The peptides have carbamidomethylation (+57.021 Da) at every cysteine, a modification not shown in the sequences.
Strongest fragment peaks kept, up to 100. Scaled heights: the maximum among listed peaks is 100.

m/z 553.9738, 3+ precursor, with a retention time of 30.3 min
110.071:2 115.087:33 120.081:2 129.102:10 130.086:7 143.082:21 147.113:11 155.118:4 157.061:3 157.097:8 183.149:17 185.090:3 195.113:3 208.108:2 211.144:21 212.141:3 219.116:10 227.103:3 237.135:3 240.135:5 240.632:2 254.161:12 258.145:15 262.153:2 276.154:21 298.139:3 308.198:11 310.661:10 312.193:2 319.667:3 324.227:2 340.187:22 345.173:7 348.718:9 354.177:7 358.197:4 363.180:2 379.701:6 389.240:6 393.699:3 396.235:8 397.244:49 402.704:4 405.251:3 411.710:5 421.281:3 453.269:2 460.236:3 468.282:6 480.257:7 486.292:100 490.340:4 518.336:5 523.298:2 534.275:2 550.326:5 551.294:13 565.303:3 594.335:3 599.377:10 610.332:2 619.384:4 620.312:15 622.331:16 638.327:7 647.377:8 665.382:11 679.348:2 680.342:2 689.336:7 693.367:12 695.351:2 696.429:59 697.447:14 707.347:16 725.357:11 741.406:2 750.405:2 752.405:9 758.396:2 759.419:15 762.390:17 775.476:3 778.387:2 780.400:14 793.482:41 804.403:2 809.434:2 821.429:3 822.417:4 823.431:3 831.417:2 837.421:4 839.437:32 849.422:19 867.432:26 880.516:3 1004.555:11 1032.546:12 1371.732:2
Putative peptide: AAPRPEASSPPLPLEK
Certainty: 0.99
Modifications: none; Calculated mass: 1658.8992 Da; Share of listed intensity explained: 76%; Precursor neutral mass: 1658.900 Da; Order taken from the database: P5-E6
Assignments: a2 = 115.087, y1-H2O = 129.102, y1-NH3 = 130.086, b2 = 143.082, y1 = 147.113, internal SP-CO = 157.097, internal PL-CO = 183.149, internal SP = 185.090, internal PP = 195.113, internal PL = 211.144, a3 = 212.141, internal PE = 227.103, b3 = 240.135, internal PR = 254.161, y2-H2O = 258.145, y2 = 276.154, internal PEA = 298.139, internal PPL = 308.198, internal LPL = 324.227, internal PLE = 340.187, y6++ = 348.718, y3 = 389.240, b4 = 396.235, y7++ = 397.244, internal PPLP = 405.251, internal PLPL = 421.281, internal LPLE = 453.269, y4-H2O = 468.282, internal PRPE = 480.257, y4 = 486.292, internal PPLPL = 518.336, internal PLPLE = 550.326, internal PRPEA = 551.294, a6 = 594.335, y5 = 599.377, b6 = 622.331, internal PRPEAS = 638.327, internal PPLPLE = 647.377, b7 = 693.367, y6 = 696.429, a8 = 752.405, y14++ = 759.419, b8-H2O = 762.390, y7-H2O = 775.476, b8 = 780.400, y7 = 793.482, a9 = 839.437, b9-H2O = 849.422, b9 = 867.432, y8 = 880.516

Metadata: Experimental condition: run type: standard. Tandem mass spectra were obtained by HCD. The sample consists of synthetic peptides.